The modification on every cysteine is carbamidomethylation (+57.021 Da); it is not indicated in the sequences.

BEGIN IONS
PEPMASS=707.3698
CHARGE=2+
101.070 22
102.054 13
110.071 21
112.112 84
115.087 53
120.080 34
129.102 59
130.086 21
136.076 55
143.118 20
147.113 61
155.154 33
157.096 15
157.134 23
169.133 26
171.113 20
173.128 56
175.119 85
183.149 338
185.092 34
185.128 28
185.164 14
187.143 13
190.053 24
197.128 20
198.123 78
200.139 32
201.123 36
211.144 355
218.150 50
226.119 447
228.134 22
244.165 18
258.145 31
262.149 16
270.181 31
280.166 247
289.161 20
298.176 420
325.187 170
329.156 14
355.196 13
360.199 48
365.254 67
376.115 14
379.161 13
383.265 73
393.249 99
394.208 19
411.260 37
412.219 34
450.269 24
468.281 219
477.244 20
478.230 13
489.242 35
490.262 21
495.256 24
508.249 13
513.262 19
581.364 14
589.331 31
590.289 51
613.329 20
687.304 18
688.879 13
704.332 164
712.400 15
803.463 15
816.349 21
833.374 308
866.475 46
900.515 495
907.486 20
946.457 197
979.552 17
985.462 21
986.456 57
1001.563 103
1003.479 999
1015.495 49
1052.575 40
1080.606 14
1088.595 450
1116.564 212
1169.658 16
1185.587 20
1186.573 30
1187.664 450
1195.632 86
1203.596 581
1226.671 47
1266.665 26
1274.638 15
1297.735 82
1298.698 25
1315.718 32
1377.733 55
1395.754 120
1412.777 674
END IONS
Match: [+26.0157]-LASIGLENTEANR 80%
Neutral mass: 1412.725 Da
Peaks accounted for: 102.054: Imm-E | 112.112: a1 | 143.118: int IG-CO | 171.113: int IG | 173.128: int SI-CO | 175.119: y1 | 183.149: a2 | 201.123: int SI | 211.144: b2 | 258.145: int SIG | 270.181: a3 | 280.166: b3-H2O | 289.161: y2 | 298.176: b3 | 360.199: y3 | 383.265: a4 | 393.249: b4-H2O | 411.260: b4 | 450.269: b5-H2O | 468.281: b5 | 489.242: y4 | 581.364: b6 | 590.289: y5 | 687.304: y6-NH3 | 704.332: y6 | 816.349: y7-NH3 | 833.374: y7 | 907.486: b9-H2O | 946.457: y8 | 985.462: y9-H2O | 986.456: y9-NH3 | 1003.479: y9 | 1116.564: y10 | 1185.587: y11-H2O | 1186.573: y11-NH3 | 1203.596: y11 | 1274.638: y12

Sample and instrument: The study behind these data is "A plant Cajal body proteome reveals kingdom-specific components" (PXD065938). Sample from Nicotiana benthamiana. Recorded for this sample: material: leaf nuclear fractions and isolated Cajal bodies; extract: fluorescence-activated sorted nuclei and particles, crosslink reversed; method: label-free, Orbitrap Exploris 480, top20 HCD; pooled peak list. The proteins had been digested by trypsin. Where isotope peaks gave a fragment's charge, it was converted to its singly charged m/z.